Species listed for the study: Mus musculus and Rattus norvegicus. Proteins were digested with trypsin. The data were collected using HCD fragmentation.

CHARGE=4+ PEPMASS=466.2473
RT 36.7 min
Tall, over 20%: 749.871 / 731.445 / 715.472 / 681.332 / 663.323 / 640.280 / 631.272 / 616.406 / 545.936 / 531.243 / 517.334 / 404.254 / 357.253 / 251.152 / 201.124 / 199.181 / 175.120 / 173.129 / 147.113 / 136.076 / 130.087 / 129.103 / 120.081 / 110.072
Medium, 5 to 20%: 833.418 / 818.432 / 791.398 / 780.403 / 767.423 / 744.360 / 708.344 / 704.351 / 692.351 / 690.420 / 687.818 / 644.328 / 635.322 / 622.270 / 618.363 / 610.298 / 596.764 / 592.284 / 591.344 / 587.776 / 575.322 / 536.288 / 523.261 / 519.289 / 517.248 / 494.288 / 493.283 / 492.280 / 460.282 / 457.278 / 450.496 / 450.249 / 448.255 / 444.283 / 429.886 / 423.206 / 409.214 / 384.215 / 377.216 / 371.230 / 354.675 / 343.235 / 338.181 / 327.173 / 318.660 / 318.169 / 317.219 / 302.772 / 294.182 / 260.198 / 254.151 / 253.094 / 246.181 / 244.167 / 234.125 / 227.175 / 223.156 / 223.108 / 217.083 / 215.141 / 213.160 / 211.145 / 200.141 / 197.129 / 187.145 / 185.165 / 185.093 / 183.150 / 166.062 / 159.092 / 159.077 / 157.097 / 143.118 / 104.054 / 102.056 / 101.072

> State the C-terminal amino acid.
Residue: lysine (K).

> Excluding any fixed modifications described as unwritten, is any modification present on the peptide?
No reportable modification.

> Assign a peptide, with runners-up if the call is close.
ILHDADRIHSEMSPLK
Conf.: 99%

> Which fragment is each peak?
imm. E 102.056; imm. M 104.054; imm. H 110.072; y1-H2O 129.103; y1-NH3 130.087; y1 147.113; a2 199.181; b2 227.175; y2 260.198; y3 357.253; b11³⁺ 429.886; y4 444.283; internal RIHS 494.288; b9²⁺ 536.288; y14³⁺ 545.936; y5 575.322; b11-H2O²⁺ 635.322; b11²⁺ 644.328; y12²⁺ 692.351; b13-H2O²⁺ 744.360; y13²⁺ 749.871; y7 791.398
Probable co-eluting peptide: LSHANSAVVLSAVK [z=3] - b2 201.124; y2 246.181; y3 317.219; b3 338.181; y4 404.254; y5 517.334; b5 523.261; b6 610.298; y6 616.406; b7 681.332; y7 715.472; b8 780.403